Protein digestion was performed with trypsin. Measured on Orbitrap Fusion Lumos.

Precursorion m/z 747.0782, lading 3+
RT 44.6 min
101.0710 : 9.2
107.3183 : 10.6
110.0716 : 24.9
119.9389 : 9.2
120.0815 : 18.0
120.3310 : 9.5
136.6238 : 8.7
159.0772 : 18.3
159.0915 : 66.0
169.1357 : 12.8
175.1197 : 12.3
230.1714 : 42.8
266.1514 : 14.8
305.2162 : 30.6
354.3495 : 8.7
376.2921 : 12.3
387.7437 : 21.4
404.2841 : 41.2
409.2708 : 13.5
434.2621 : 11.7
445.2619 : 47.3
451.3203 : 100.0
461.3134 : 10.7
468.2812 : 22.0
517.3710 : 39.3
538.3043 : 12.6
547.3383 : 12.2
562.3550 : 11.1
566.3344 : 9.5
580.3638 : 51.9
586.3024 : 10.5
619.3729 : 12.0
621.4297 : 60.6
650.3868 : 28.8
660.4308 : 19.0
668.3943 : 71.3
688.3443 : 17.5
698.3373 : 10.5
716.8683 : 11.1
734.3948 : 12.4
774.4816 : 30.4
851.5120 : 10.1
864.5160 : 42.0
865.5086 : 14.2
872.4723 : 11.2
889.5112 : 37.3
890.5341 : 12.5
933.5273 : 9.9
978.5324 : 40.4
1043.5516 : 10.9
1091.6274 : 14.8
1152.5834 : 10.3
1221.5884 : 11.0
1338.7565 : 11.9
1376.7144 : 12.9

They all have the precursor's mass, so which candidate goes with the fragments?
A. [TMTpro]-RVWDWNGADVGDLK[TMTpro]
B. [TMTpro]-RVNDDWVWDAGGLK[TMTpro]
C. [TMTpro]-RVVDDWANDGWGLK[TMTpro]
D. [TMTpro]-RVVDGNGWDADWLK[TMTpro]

Choose C, [TMTpro]-RVVDDWANDGWGLK[TMTpro].

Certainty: high, 99%
Fragment matches:
| m/z | ion |
|---|---|
| 451.3203 | y1 |
| 621.4297 | y3 |
| 864.5160 | y5 |
| 461.3134 | b1 |
| 774.4816 | b4 |
| 387.7437 | b4++ |
| 889.5112 | b5 |
| 445.2619 | b5++ |
| 538.3043 | b6++ |
| 688.3443 | b9++ |
| 716.8683 | b10++ |
| 872.4723 | b5-NH3 |
| 159.0915 | Imm-W |
| 305.2162 | whole tag |